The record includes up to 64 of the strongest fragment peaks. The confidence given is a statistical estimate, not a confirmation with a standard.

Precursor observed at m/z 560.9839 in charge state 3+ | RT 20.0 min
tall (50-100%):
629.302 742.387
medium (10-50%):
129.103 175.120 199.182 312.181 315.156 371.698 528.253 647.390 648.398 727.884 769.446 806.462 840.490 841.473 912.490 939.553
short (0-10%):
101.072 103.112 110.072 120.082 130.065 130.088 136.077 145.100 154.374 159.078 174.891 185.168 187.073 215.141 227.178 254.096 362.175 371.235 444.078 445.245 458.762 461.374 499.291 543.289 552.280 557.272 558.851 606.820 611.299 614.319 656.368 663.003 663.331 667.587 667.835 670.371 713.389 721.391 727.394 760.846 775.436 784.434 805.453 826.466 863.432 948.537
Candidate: ILDKEGIAVITSEHR (0.99)
Calculated monoisotopic mass: 1679.9206 Da; Backbone bonds with an ion: 11 of 14; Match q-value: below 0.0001; Source protein: DsrC-like domain protein (DEACI_4132, A0A8S0WAB5); Residues: 36-50; Species: Acididesulfobacillus acetoxydans; Order not fixed by the main ion series: K4-G6, S12-E13
Fragment ions: {"y1": 175.12, "y2": 312.18, "y4": 528.25, "y5": 629.30, "y5++": 315.16, "y6": 742.39, "y6++": 371.70, "y8": 912.49, "y12++": 670.37, "y13++": 727.88, "y14++": 784.43, "b2": 227.18, "b6": 656.37, "b7": 769.45, "b8": 840.49, "b9": 939.55, "y5-H2O": 611.30, "y14-H2O++": 775.44, "a2": 199.18, "int(EG-CO)": 159.08, "int(EG)": 187.07, "int(IT)": 215.14, "imm(H)": 110.07}

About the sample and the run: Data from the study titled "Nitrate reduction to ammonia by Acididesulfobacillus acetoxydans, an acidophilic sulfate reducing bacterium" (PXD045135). Origin (species): Acididesulfobacillus acetoxydans. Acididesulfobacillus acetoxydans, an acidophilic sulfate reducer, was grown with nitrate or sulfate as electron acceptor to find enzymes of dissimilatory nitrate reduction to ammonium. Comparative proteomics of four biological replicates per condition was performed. Proteins were subjected to digestion with trypsin. The measurements used Orbitrap Exploris 480 as the mass spectrometer and HCD for fragmentation.